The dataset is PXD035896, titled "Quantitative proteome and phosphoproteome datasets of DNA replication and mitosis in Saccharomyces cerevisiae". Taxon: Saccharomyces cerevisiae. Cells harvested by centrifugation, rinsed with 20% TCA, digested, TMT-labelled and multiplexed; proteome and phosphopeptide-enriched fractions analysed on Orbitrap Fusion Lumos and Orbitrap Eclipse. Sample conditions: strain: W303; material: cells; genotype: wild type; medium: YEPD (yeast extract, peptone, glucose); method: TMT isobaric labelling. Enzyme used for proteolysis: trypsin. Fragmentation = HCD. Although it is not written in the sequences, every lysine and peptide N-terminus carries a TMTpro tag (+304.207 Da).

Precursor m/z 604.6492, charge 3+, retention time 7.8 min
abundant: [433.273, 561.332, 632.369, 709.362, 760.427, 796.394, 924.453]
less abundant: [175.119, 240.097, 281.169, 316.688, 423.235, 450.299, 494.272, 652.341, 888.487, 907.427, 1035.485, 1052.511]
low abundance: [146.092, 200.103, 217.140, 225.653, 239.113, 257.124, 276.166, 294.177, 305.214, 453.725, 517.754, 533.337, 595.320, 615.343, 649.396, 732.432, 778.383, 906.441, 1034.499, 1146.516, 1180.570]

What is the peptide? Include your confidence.
QQAQQQSGGTAFTR (very high)

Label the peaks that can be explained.
y1	175.119
int. QA	200.103
int. QQ	257.124
y2	276.166
tag ion	305.214
y3	423.235
b1	433.273
y9-H2O++	453.725
y4	494.272
y10-H2O++	517.754
a2	533.337
b2	561.332
y5	595.320
b3-NH3	615.343
b3	632.369
y6	652.341
y7	709.362
a4	732.432
b4	760.427
y8-H2O	778.383
y8	796.394
b5	888.487
y9-H2O	906.441
y9-NH3	907.427
y9	924.453
y10-H2O	1034.499
y10-NH3	1035.485
y10	1052.511
y11	1180.570